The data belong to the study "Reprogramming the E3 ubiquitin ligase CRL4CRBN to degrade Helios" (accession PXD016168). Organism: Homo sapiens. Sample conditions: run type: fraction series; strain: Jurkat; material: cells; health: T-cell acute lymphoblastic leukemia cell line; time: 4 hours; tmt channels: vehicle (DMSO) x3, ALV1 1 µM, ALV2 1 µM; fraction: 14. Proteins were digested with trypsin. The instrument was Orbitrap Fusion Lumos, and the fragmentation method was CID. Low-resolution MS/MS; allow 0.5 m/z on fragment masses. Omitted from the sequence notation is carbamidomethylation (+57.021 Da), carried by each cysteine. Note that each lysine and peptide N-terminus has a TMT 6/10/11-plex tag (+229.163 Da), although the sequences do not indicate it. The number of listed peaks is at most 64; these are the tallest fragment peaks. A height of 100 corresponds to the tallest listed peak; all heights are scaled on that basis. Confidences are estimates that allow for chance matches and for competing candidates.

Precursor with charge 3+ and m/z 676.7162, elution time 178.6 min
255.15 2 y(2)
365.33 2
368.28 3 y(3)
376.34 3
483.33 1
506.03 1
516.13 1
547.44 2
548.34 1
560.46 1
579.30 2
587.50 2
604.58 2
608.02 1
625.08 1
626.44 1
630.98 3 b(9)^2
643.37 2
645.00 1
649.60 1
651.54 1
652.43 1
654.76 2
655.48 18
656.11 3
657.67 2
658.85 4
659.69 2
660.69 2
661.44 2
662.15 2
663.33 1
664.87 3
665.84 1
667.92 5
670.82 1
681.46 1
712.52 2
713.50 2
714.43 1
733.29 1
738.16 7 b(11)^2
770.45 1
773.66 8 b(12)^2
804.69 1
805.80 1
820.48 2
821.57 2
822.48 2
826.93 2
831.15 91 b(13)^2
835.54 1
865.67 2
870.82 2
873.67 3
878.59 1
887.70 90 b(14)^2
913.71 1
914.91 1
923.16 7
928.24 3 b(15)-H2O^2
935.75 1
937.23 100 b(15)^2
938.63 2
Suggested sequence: ETLRPLAYSTLADLVH
Assignment confidence: 99%
Chemical formula: C89[13C]4H151N22[15N]O27
Error: +0.7 ppm
Backbone bonds with an ion: 6 of 15
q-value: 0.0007
Protein match: Transformation/transcription domain-associated protein (TRRAP, Q9Y4A5)
Location: 369-384
Taxon: Homo sapiens
Termini: one end was not made by the enzyme